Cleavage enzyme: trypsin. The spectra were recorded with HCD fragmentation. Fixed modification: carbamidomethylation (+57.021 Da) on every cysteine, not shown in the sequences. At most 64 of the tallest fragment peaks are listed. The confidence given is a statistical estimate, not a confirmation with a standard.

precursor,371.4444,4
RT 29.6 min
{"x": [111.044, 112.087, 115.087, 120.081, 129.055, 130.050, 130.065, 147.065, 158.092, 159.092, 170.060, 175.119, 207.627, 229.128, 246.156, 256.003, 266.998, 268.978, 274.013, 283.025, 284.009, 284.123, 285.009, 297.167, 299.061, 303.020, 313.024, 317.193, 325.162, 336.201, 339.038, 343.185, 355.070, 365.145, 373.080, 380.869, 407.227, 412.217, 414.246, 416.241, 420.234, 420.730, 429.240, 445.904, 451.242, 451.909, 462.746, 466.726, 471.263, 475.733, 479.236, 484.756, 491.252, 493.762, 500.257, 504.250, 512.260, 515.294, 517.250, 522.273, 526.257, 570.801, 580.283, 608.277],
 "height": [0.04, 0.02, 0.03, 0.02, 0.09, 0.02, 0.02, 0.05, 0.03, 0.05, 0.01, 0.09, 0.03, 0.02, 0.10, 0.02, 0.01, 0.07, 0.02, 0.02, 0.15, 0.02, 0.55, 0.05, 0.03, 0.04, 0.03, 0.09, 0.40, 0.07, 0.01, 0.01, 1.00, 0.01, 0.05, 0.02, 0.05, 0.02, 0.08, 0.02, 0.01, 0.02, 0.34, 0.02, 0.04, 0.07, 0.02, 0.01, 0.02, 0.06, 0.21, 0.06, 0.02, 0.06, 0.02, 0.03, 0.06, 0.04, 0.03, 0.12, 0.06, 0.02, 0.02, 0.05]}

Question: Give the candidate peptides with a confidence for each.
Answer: EGRPGEWRTPAAR, 0.99

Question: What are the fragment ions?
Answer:
| m/z | ion |
|---|---|
| 112.087 | immonium R-NH3 |
| 158.092 | y1-NH3+ |
| 159.092 | immonium W |
| 175.119 | y1+ |
| 207.627 | y4++ |
| 229.128 | y2-NH3+ |
| 246.156 | y2+ |
| 284.123 | internal PGE |
| 317.193 | y3+ |
| 325.162 | b3-H2O+ |
| 336.201 | y6++ |
| 343.185 | internal WR |
| 380.869 | y10+++ |
| 414.246 | y4+ |
| 420.234 | y7-H2O++ |
| 420.730 | y7-NH3++ |
| 429.240 | y7++ |
| 451.909 | y12+++ |
| 475.733 | b8-H2O++ |
| 479.236 | b5-H2O+ |
| 484.756 | y8-H2O++ |
| 493.762 | y8++ |
| 515.294 | y5+ |
| 522.273 | y9++ |
| 526.257 | b9-H2O++ |
| 570.801 | y10++ |
| 608.277 | b6-H2O+ |

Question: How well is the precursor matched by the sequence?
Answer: Since the calculated m/z is 371.4445, the error works out to -0.2 ppm.

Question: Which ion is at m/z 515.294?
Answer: Ion: y5+. m/z: 515.294. Corresponds to the last 5 residues (TPAAR), charge 1+.

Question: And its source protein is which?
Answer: Proline and serine-rich protein 2 (PROSER2, Q86WR7), residues 219 to 231.

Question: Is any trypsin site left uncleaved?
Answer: 1 altogether: after R8.